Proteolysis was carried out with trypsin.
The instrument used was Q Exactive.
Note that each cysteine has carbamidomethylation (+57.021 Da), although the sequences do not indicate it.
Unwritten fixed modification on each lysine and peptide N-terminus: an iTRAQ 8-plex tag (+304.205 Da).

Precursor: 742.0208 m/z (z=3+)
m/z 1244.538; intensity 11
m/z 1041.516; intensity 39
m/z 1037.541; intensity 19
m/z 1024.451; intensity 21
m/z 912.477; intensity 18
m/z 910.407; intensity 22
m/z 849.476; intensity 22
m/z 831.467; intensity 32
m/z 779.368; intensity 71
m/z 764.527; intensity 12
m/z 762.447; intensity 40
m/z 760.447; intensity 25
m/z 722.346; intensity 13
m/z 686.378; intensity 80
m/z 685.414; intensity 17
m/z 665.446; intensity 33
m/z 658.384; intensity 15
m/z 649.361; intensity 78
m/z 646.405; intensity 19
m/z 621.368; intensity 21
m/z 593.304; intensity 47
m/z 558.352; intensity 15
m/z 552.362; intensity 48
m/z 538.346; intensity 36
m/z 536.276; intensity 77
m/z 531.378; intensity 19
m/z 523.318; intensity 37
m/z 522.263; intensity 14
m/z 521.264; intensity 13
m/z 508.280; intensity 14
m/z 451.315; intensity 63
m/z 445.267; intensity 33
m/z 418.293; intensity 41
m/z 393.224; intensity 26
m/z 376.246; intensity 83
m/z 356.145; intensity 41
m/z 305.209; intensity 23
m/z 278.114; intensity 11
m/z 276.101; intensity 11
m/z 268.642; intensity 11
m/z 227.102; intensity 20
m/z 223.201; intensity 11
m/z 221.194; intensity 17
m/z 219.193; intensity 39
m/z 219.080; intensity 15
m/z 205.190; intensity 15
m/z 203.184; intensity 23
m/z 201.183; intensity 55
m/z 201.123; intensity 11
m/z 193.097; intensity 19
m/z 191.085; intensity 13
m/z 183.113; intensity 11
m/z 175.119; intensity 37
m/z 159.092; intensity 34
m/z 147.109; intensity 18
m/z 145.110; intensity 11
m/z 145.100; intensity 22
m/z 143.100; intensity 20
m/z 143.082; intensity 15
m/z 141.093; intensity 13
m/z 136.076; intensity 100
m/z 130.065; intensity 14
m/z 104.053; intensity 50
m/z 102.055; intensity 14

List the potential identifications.
ACLISMGYNMGEAEFAR (0.99)

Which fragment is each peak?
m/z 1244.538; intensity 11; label y11
m/z 1041.516; intensity 39; label ?
m/z 1037.541; intensity 19; label b7
m/z 1024.451; intensity 21; label y9
m/z 912.477; intensity 18; label ?
m/z 910.407; intensity 22; label y8
m/z 849.476; intensity 22; label b5
m/z 831.467; intensity 32; label b5-18
m/z 779.368; intensity 71; label y7
m/z 764.527; intensity 12; label ?
m/z 762.447; intensity 40; label b4
m/z 760.447; intensity 25; label ?
m/z 722.346; intensity 13; label y6
m/z 686.378; intensity 80; label ?
m/z 685.414; intensity 17; label ?
m/z 665.446; intensity 33; label ?
m/z 658.384; intensity 15; label ?
m/z 649.361; intensity 78; label b3
m/z 646.405; intensity 19; label ?
m/z 621.368; intensity 21; label a3
m/z 593.304; intensity 47; label y5
m/z 558.352; intensity 15; label ?
m/z 552.362; intensity 48; label ?
m/z 538.346; intensity 36; label ?
m/z 536.276; intensity 77; label b2
m/z 531.378; intensity 19; label ?
m/z 523.318; intensity 37; label ?
m/z 522.263; intensity 14; label y4
m/z 521.264; intensity 13; label ?
m/z 508.280; intensity 14; label a2
m/z 451.315; intensity 63; label ?
m/z 445.267; intensity 33; label ?
m/z 418.293; intensity 41; label ?
m/z 393.224; intensity 26; label y3
m/z 376.246; intensity 83; label b1
m/z 356.145; intensity 41; label ?
m/z 305.209; intensity 23; label ?
m/z 278.114; intensity 11; label internal YN
m/z 276.101; intensity 11; label internal SMG
m/z 268.642; intensity 11; label ?
m/z 227.102; intensity 20; label ?
m/z 223.201; intensity 11; label ?
m/z 221.194; intensity 17; label ?
m/z 219.193; intensity 39; label ?
m/z 219.080; intensity 15; label internal SM
m/z 205.190; intensity 15; label ?
m/z 203.184; intensity 23; label ?
m/z 201.183; intensity 55; label ?
m/z 201.123; intensity 11; label internal IS
m/z 193.097; intensity 19; label ?
m/z 191.085; intensity 13; label internal SM-28
m/z 183.113; intensity 11; label internal IS-18
m/z 175.119; intensity 37; label y1
m/z 159.092; intensity 34; label ?
m/z 147.109; intensity 18; label ?
m/z 145.110; intensity 11; label ?
m/z 145.100; intensity 22; label ?
m/z 143.100; intensity 20; label ?
m/z 143.082; intensity 15; label ?
m/z 141.093; intensity 13; label ?
m/z 136.076; intensity 100; label Imm-Y
m/z 130.065; intensity 14; label ?
m/z 104.053; intensity 50; label Imm-M
m/z 102.055; intensity 14; label Imm-E

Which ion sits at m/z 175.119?
The peak at m/z 175.119 is assigned to y1, which represents the last residue (R), charge 1+.

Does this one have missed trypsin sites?
It has none.